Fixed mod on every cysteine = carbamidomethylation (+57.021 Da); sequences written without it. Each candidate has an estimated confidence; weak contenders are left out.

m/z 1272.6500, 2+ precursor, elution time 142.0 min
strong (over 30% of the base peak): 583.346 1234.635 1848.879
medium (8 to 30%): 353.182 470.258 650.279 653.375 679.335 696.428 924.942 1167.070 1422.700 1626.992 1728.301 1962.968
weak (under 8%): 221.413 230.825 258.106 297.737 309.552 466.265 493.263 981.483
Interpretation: LVEQLLPECLDGLQKEWGSTTK (confidence 90%)
Mods: only the fixed ones | Formula: C112H182N28O37S | Matched intensity: 70% | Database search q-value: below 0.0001 | Order not fixed by the main ion series: L1-Q4, P7-D11, G12-E16, G18-K22
Labelled peaks:
1848.879 → y16
583.346 → b5
1234.635 → y11
696.428 → b6
924.942 → y16^2
470.258 → b4
679.335 → y6
981.483 → y17^2
493.263 → y5
258.106 → internal EQ

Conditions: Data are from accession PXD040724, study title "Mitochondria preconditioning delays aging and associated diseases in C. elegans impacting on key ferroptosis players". Species of origin: Caenorhabditis elegans. Experimental condition: material: whole worms; extract: tryptic digest of worm lysate. The protease used was trypsin. Instrument of acquisition: Q Exactive.